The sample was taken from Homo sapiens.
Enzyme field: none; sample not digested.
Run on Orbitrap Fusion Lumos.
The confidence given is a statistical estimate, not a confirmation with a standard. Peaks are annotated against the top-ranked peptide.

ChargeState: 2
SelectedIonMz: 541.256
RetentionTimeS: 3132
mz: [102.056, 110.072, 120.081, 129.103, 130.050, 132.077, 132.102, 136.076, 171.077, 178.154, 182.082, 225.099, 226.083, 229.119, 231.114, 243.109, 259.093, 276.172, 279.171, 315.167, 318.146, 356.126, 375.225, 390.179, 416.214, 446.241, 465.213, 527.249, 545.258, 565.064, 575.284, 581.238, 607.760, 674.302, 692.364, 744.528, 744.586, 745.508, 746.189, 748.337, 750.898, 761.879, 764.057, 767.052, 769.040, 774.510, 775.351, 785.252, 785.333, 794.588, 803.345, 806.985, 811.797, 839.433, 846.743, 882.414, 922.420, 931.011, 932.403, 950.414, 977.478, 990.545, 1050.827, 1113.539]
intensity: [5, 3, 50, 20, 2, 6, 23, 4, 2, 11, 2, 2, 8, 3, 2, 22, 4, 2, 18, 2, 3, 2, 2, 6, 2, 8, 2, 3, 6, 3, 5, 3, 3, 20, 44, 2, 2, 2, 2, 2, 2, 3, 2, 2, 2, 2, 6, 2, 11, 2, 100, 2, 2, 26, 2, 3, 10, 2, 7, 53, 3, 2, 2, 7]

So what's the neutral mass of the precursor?
That works out to 1080.497 Da: (m/z − 1.00728) × 2.

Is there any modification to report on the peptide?
None.

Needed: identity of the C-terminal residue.
Leucine or isoleucine (L/I)

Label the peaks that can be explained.
132.102 y(1) +L, 279.171 y(2) +F, 315.167 b(3) +KAD, 416.214 b(4) +T, 545.258 b(5) +E, 674.302 b(6) +E, 803.345 b(7) +E, 950.414 b(8) +F, 527.249 b(5)-18, 785.333 b(7)-18, 932.403 b(8)-18, 775.351 a(7), 922.420 a(8), 259.093 internal EE, 102.056 imm E, 120.081 imm F

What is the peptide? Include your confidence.
1. KADTEEEFL (0.99)

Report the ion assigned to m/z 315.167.
At m/z 315.167: b(3), corresponding to the first 3 residues (KAD), charge 1+.

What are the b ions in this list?
b3, b4, b5, b6, b7 and b8.